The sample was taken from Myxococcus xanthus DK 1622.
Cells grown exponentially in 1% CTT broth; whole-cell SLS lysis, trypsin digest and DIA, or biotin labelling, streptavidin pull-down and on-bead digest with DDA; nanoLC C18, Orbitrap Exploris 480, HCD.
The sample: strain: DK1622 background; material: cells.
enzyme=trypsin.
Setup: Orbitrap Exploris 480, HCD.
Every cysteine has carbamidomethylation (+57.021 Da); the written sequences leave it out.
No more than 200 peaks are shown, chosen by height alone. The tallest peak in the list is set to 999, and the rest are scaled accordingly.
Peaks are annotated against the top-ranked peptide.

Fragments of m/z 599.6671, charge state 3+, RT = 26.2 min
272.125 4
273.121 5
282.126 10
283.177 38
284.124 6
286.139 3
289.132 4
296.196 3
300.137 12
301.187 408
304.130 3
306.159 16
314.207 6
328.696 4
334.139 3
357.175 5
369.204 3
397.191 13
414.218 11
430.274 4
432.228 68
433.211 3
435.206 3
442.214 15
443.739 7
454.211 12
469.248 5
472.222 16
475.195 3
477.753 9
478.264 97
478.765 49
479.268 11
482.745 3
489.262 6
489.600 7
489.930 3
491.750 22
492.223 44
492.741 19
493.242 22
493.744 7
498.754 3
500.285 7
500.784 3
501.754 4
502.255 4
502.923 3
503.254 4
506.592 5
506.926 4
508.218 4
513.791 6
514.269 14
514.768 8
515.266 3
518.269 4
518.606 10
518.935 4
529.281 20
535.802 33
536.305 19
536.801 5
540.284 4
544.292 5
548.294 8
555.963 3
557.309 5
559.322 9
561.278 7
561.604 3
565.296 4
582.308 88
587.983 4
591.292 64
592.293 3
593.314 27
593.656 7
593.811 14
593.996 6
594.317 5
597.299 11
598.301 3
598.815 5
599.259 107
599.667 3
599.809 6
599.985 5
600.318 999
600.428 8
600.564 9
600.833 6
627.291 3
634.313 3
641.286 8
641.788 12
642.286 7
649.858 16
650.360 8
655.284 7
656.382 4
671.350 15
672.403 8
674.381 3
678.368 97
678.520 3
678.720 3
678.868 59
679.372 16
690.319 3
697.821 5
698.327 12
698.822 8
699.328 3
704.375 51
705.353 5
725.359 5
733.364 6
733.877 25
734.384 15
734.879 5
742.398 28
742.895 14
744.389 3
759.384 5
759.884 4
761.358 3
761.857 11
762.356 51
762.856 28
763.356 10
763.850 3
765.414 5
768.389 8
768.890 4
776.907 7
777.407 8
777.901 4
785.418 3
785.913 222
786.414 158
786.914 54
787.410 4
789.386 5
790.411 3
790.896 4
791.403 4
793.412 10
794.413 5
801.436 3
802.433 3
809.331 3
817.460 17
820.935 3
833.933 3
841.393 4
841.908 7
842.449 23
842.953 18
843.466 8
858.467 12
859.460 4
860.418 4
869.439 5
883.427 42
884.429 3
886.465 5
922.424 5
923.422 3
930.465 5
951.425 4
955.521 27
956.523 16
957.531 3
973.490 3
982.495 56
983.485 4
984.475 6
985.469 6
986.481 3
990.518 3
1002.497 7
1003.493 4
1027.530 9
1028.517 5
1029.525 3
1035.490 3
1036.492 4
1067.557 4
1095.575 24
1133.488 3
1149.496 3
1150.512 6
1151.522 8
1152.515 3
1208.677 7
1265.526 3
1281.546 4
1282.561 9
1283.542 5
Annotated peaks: 785.913 [y14++], 786.414 [y14++ M+1], 678.368 [y12++], 678.868 [y12++ M+1], 786.914 [y14++ M+2], 535.802 [y9++], 742.398 [y13++], 593.314 [y10++], 733.877 [y13-NH3++], 842.449 [y15++], 536.305 [y9++ M+1], 842.953 [y15++ M+1], 679.372 [y12++ M+2], 649.858 [y11++], 734.384 [y13-NH3++ M+1], 593.811 [y10++ M+1], 742.895 [y13++ M+1], 777.407 [y14-NH3++], 650.360 [y11++ M+1], 443.739 [y7++], 500.285 [y8++], 776.907 [y14-H2O++], 593.656 [p-H2O+++], 593.996 [p-H2O+++ M+1], 314.207 [b3+], 273.121 [int. SQG], 557.309 [y4+], 886.465 [y7+], 357.175 [int. GLDA], 869.439 [y7-NH3+], 594.317 [y10++ M+2], 328.696 [y5++], 777.901 [y14-NH3++ M+1], 656.382 [y5+], 540.284 [y4-NH3+], 787.410 [y14++ M+3], 286.139 [int. GLD], 785.418 [y6+], 296.196 [b3-H2O+], 833.933 [y15-NH3++], 599.667 [p+++], 500.784 [y8++ M+1]
Possible identities: {"LLSQGLDAITEVPRER": "confident, 99%"}
Mods: none
Theoretical neutral mass: 1795.9792 Da
Mass error: +0.1 ppm
Explained intensity: 23%
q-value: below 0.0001
Organism: Myxococcus xanthus
Measured neutral mass: 1795.979 Da
Order not fixed by the main ion series: P13-R16
Likely also present: SALRQDPDVILVGEMR (3+, m/z 600.32): 306.159 [y2+], 435.206 [y3+], 492.223 [y4+], 591.292 [y5+], 671.350 [b6+], 704.375 [y6+], 817.460 [y7+], 883.427 [b8+], 982.495 [b9+], 1095.575 [b10+]